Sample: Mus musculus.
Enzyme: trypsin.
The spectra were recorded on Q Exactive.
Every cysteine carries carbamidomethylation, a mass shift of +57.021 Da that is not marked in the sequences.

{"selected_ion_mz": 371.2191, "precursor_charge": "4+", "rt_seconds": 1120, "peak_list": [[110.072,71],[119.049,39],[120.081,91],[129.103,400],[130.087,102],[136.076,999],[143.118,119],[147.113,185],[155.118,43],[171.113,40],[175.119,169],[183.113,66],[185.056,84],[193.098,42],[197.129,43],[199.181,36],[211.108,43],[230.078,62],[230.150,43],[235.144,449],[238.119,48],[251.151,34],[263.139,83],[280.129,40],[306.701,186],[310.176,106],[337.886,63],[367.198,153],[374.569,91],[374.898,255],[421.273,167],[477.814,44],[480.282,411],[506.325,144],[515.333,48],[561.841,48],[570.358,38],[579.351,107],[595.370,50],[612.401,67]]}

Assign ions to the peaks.
y1 = 175.12, y5 = 612.40, y5^2+ = 306.70, y7^2+ = 421.27, y8^2+ = 477.81, y9^2+ = 506.33, y9^3+ = 337.89, y10^2+ = 570.36, b2 = 230.08, y5-17 = 595.37, y10-17^2+ = 561.84

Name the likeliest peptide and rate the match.
DNIQGITKPAIRR
Reliability: 0.99

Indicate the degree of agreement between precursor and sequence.
Using the theoretical m/z of 371.2191, one obtains an error of -0.1 ppm.

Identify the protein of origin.
Histone H4 (H4c1, P62806), residues 25 to 37.